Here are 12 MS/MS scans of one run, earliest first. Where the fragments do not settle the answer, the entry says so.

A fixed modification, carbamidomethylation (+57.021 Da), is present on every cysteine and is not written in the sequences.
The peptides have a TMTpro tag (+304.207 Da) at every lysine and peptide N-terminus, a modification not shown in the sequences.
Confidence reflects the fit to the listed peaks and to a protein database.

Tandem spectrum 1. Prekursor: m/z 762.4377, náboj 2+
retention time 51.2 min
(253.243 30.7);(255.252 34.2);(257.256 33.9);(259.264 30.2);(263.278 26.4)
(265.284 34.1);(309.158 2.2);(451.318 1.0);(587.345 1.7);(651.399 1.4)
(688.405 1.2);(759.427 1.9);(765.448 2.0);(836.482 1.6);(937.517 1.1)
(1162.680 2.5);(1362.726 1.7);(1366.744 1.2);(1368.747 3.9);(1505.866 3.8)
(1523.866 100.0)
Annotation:
1523.866,precursor
765.448,y5
759.427,b6
587.345,b4
836.482,y6
651.399,y3
688.405,b5
937.517,y7
451.318,y1
Call: GPGATAGGAEK
Estimated confidence: 0.90
Share of listed intensity explained: 35%
Precursor neutral mass: 1522.861 Da
Residues whose order the peaks leave open: G1-A4, A9-E10

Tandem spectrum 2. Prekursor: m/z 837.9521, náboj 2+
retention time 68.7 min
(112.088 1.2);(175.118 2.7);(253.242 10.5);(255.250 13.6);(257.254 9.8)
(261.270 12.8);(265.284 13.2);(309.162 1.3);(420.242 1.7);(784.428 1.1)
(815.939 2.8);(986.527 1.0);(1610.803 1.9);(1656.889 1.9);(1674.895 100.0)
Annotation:
1674.895,precursor
175.118,y1
420.242,b1
112.088,imm. R-17
986.527,y10
Call: DAPTPGTSTTPGLR
Estimated confidence: 0.60
Precursor neutral mass: 1673.890 Da

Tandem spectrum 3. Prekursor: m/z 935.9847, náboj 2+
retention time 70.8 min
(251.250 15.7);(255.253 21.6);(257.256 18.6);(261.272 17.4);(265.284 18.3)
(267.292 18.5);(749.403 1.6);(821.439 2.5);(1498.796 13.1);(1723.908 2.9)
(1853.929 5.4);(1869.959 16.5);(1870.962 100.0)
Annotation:
1870.962,precursor
1498.796,b7
1723.908,b9
Call: MQQENMKPQE
Estimated confidence: 0.60
Precursor neutral mass: 1869.955 Da

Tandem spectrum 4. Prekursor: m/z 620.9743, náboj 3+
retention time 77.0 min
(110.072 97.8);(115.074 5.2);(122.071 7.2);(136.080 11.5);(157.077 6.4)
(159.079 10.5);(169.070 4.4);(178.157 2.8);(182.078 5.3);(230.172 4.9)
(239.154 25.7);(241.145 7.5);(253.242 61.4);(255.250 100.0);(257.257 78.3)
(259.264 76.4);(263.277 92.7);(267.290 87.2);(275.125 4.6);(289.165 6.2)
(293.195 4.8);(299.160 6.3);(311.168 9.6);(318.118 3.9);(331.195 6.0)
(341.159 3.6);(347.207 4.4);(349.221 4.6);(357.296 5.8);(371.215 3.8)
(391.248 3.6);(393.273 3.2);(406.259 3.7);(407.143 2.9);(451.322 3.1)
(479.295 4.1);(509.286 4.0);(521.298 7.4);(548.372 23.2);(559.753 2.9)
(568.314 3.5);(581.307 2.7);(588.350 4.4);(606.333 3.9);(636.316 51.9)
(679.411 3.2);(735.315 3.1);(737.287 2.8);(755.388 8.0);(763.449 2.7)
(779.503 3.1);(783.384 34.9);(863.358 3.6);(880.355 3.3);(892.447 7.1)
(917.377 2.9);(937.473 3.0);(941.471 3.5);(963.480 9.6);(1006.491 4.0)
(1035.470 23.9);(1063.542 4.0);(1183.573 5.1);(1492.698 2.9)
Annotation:
110.072,imm. H
636.316,b3
783.384,b4
1035.470,b6
548.372,y2
755.388,a4
521.298,b2
406.259,b1
941.471,y5
679.411,y3
451.322,y1
Call: TDDFHDM(+15.99)MPK
Estimated confidence: 0.95
Alternatives: TDDFHDMM(+15.99)PK - 0.05
Share of listed intensity explained: 26%
Precursor neutral mass: 1859.901 Da
Residues whose order the peaks leave open: none

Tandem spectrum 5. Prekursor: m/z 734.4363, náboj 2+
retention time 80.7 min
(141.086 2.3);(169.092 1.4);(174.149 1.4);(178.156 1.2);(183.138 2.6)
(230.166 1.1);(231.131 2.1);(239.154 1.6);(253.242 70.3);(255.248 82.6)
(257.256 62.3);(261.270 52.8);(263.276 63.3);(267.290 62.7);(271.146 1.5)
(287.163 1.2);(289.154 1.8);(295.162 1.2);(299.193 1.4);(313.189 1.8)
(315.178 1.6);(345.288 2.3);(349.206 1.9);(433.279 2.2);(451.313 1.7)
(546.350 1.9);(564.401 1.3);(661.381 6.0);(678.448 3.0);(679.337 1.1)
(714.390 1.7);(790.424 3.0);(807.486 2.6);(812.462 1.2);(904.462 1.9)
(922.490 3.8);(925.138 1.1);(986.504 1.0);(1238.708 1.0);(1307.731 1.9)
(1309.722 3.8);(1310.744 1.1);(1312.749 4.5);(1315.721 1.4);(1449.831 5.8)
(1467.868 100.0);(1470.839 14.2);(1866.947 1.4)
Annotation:
1467.868,precursor
661.381,b3
790.424,b4
678.448,y3
807.486,y4
433.279,b1
546.350,b2
904.462,b5
451.313,y1
564.401,y2
Call: QIDENLK
Estimated confidence: 0.75
Precursor neutral mass: 1466.858 Da

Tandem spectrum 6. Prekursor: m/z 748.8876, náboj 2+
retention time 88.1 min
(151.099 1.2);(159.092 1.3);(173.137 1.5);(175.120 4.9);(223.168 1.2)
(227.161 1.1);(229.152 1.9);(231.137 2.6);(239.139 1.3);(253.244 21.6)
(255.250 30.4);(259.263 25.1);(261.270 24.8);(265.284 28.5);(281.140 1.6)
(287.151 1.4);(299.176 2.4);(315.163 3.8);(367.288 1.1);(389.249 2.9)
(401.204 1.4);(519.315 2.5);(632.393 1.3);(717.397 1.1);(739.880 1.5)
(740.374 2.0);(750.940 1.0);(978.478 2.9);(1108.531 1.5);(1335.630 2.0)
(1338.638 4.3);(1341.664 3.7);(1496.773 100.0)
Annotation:
1496.773,precursor
175.120,y1
389.249,y3
978.478,y8
519.315,b2
740.374,precursor-17^2+
739.880,precursor-18^2+
1108.531,b7
632.393,b3
Call: VDLSCNDLTR
Estimated confidence: 0.60
Precursor neutral mass: 1495.761 Da

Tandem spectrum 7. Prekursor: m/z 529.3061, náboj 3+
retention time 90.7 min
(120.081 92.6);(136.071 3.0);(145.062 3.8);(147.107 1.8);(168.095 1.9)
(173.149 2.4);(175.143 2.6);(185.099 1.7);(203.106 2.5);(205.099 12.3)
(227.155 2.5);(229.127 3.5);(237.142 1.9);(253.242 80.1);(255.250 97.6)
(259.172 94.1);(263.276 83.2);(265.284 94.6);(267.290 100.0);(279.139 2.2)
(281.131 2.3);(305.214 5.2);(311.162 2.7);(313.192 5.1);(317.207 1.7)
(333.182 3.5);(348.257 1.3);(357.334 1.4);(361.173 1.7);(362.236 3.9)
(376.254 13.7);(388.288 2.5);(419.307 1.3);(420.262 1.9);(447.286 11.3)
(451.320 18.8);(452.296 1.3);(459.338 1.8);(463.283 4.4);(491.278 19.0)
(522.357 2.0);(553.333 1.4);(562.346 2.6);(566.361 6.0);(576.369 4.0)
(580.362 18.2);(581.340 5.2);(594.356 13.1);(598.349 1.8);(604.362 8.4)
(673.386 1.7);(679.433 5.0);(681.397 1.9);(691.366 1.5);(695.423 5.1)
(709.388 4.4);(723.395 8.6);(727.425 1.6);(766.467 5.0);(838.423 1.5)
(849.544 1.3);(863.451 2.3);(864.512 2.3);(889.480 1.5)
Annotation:
120.081,imm. F
451.320,y1
580.362,y2
376.254,b1
594.356,b3
447.286,b2
723.395,b4
566.361,a3
305.214,tag ion
766.467,y4
679.433,y3
562.346,y2-18
889.480,b6-18
348.257,a1
Call: AAFEPSVEK
Estimated confidence: 0.98
Share of listed intensity explained: 23%
Precursor neutral mass: 1584.896 Da
Residues whose order the peaks leave open: none

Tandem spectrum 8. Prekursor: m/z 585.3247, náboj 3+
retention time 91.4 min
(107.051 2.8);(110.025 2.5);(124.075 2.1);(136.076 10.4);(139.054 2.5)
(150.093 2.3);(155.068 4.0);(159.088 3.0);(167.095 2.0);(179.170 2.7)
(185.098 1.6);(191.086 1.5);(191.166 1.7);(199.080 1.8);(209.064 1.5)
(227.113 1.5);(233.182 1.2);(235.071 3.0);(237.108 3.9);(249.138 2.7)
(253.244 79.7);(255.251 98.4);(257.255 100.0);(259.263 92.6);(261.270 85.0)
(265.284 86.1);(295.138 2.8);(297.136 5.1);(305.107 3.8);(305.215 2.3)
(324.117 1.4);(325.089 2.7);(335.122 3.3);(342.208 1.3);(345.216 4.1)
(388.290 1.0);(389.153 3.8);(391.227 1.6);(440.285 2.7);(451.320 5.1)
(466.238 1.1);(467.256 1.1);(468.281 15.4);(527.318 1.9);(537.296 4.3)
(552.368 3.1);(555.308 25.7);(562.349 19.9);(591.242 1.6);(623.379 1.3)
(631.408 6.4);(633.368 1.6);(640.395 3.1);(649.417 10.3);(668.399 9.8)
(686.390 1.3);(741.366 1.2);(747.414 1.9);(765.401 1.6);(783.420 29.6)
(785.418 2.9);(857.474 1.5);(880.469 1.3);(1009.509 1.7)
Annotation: no ion series assigned
Call: none found
Precursor neutral mass: 1752.952 Da

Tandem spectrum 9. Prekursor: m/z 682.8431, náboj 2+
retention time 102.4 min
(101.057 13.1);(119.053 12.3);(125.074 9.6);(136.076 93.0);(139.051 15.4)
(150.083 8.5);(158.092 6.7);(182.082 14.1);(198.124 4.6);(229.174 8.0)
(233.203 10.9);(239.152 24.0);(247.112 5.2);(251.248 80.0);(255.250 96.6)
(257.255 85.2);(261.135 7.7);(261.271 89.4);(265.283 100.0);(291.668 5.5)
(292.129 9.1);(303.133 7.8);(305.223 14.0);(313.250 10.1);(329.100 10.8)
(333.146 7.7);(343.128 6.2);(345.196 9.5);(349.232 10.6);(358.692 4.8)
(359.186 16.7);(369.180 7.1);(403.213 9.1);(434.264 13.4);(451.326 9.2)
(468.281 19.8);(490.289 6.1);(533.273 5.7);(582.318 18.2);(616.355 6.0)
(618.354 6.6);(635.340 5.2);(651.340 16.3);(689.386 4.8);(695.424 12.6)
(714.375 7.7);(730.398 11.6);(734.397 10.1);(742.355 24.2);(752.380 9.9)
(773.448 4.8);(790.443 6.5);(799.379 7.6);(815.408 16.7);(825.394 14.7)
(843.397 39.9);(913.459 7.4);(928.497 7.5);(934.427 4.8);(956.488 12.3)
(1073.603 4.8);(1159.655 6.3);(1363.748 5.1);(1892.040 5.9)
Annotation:
136.076,imm. Y
843.397,b4
742.355,b3
468.281,b1
582.318,b2
815.408,a4
825.394,b4-18
182.082,y1
956.488,b5
292.129,y2-18
928.497,a5
Call: YNCTIVQY
Estimated confidence: 0.99
Share of listed intensity explained: 24%
Precursor neutral mass: 1363.672 Da
Residues whose order the peaks leave open: V6-Q7

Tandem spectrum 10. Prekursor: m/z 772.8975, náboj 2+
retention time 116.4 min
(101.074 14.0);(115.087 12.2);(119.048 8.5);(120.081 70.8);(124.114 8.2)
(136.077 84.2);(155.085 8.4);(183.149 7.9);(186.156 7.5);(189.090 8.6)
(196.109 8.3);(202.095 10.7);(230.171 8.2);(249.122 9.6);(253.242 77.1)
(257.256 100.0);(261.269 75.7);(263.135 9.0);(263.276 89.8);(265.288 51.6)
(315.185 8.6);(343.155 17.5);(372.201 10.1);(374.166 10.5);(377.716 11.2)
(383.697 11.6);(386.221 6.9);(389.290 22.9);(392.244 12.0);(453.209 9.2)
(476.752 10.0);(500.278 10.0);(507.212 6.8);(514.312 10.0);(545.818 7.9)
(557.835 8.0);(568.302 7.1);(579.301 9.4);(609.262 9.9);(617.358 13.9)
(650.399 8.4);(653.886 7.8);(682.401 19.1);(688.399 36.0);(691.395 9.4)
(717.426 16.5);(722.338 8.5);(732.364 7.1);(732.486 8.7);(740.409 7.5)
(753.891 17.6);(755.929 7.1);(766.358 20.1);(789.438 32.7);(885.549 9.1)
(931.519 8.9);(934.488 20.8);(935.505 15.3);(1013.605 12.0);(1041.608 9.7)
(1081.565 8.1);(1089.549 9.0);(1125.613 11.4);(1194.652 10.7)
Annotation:
136.077,imm. Y
120.081,imm. F
688.399,b4
789.438,b5
934.488,b6-18
617.358,b3
392.244,b1
1194.652,b8
1081.565,b7
Call: SPQATYEIQFG
Estimated confidence: 0.50
Precursor neutral mass: 1543.780 Da

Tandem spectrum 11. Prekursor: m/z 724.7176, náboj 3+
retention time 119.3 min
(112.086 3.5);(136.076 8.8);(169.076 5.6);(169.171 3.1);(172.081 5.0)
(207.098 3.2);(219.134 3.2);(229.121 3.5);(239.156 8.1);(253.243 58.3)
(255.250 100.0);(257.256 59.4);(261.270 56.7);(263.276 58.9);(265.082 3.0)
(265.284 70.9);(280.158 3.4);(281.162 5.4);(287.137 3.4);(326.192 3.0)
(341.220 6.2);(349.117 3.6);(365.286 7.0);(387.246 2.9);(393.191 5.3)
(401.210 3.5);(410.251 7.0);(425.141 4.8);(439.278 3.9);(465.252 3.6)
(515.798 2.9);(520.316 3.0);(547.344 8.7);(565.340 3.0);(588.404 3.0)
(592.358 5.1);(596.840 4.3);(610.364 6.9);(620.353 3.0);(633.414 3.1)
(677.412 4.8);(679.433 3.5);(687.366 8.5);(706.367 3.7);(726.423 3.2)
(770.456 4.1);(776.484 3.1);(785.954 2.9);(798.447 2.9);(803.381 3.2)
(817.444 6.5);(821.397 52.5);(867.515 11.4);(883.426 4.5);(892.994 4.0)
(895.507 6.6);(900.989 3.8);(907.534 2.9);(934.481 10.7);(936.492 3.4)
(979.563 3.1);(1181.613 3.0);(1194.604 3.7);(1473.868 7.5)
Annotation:
821.397,b5
934.481,b6
136.076,imm. Y
1194.604,b8
706.367,b4
229.121,y2-18
803.381,b5-18
776.484,y4
907.534,y5
Call: NGTEDLPYAMKPID
Estimated confidence: 0.60
Precursor neutral mass: 2171.131 Da

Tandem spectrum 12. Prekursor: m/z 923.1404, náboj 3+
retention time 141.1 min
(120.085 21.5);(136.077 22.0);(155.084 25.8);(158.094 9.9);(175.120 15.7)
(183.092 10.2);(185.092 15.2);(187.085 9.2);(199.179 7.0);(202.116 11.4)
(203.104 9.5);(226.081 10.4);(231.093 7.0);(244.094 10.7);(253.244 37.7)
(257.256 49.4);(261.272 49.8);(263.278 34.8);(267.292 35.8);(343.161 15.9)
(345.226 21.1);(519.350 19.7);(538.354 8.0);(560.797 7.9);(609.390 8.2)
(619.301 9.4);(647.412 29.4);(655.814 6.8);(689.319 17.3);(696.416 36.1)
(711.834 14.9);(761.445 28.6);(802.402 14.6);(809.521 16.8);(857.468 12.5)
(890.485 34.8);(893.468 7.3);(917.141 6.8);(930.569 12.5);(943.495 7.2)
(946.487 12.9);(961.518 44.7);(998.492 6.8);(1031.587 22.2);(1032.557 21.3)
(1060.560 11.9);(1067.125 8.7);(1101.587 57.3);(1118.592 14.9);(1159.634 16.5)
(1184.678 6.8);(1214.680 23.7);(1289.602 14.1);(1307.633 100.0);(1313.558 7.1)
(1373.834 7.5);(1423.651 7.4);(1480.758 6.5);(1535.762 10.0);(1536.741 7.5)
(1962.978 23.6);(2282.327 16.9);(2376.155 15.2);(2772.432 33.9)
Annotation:
1307.633,y12
1101.587,b8-18
961.518,b6
890.485,b5
647.412,b3
761.445,b4
1214.680,b9-18
136.077,imm. Y
1032.557,b7
519.350,b2
689.319,y6
343.161,internal-PGTS
175.120,y1
711.834,y13^2+
802.402,y7
1289.602,y12-18
1535.762,y14
158.094,y1-17
917.141,precursor-18^3+
Call: TIQNEAASLLDPGTSYLSQDPSR
Estimated confidence: 0.99
Share of listed intensity explained: 41%
Precursor neutral mass: 2766.399 Da
Residues whose order the peaks leave open: T1-I2, S8-L9, P12-Y16, S18-S22

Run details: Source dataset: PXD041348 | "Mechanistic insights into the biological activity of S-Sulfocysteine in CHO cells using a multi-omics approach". The sample was prepared from Cricetulus griseus. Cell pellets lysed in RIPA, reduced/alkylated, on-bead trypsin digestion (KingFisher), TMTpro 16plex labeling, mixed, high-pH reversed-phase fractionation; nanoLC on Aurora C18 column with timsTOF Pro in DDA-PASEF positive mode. The sample: run type: fraction series; strain: CHO-K1 GS; material: cells; extract: tryptic peptides, high pH reversed-phase fraction; fraction: fraction 2. Cleavage enzyme: trypsin. Instrument for these spectra: timsTOF Pro.